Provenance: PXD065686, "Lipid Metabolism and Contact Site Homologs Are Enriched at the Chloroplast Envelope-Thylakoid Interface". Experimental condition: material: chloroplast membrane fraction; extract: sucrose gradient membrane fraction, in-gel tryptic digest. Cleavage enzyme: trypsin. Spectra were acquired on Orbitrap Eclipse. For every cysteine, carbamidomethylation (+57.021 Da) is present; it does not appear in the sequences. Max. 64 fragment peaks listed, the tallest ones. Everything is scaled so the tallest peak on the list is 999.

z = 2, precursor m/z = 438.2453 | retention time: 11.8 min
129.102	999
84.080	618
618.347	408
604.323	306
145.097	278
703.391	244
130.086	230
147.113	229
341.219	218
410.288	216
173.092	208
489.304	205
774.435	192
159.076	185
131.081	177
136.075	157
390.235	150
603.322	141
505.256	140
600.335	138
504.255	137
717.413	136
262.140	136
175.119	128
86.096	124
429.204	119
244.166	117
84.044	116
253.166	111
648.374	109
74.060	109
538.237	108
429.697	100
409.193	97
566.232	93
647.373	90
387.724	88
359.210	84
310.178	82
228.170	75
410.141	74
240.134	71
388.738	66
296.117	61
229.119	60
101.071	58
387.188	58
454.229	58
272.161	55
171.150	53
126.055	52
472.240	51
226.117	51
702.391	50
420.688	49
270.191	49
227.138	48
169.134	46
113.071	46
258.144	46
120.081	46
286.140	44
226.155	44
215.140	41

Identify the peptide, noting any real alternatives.
TGVEVKDK - 0.99

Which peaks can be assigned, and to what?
{"147.113": "y1", "262.140": "y2", "390.235": "y3", "489.304": "y4", "618.347": "y5", "717.413": "y6", "359.210": "y6²⁺", "774.435": "y7", "387.724": "y7²⁺", "159.076": "b2", "258.144": "b3", "387.188": "b4", "129.102": "y1-H2O", "130.086": "y1-NH3", "600.335": "y5-H2O", "240.134": "b3-H2O", "74.060": "a1", "131.081": "a2", "286.140": "internal GVE", "472.240": "internal EVKD", "84.044": "immonium E-H2O", "84.080": "immonium K-NH3"}

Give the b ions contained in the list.
b2, b3 and b4.

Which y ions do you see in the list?
y1, y2, y3, y4, y5, y6 and y7.

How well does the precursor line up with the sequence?
theoretical_mz=438.2453; error=+0.1 ppm.